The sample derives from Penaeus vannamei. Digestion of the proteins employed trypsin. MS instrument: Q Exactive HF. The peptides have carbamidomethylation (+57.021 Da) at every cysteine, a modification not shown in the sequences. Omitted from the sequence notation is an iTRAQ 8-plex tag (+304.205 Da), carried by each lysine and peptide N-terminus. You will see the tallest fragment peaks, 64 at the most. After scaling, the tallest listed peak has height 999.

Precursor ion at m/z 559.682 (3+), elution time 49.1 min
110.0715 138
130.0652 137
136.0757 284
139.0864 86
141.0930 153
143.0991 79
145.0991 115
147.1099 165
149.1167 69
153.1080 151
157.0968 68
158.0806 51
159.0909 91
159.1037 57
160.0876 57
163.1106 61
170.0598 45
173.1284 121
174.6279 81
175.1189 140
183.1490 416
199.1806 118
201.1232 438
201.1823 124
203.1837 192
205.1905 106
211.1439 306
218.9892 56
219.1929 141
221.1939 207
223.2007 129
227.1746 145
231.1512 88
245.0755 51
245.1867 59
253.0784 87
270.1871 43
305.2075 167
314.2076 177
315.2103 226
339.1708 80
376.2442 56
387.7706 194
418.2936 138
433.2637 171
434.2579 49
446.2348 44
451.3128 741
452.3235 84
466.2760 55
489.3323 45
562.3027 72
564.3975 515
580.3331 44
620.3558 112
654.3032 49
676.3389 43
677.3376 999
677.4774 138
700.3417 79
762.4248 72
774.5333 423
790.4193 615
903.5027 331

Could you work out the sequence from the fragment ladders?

Precursor m/z 559.682, charge 3+, neutral mass 1676.024 Da.

y ladder, starting at 19.018 for water plus a proton, read from the C-terminus:
y1 451.3128: +432.2950 = K(+304.21)
y2 564.3975: +113.0847 = L/I
y3 677.4774: +113.0799 = L/I
y4 774.5333: +97.0559 = P
MH+ minus the last y ion: 902.50 = a gap, not read here

Take a proton (1.007) as the start and read the b series from the N-terminus:
b1 433.2637: +432.2564 = Q with the terminal +304.21
b2 562.3027: +129.0390 = E
b3 677.3376: +115.0349 = D
b4 790.4193: +113.0817 = L/I
b5 903.5027: +113.0834 = L/I

The peptide QEDILPLLK is the match, with a theoretical mass of 1676.033 Da. These steps cannot tell L from I.

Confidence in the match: 99%
Peaks accounted for:
305.2075  tag ion
387.7706  y4^2
433.2637  b1
451.3128  y1
562.3027  b2
564.3975  y2
677.3376  b3
677.4774  y3
762.4248  a4
774.5333  y4
790.4193  b4
903.5027  b5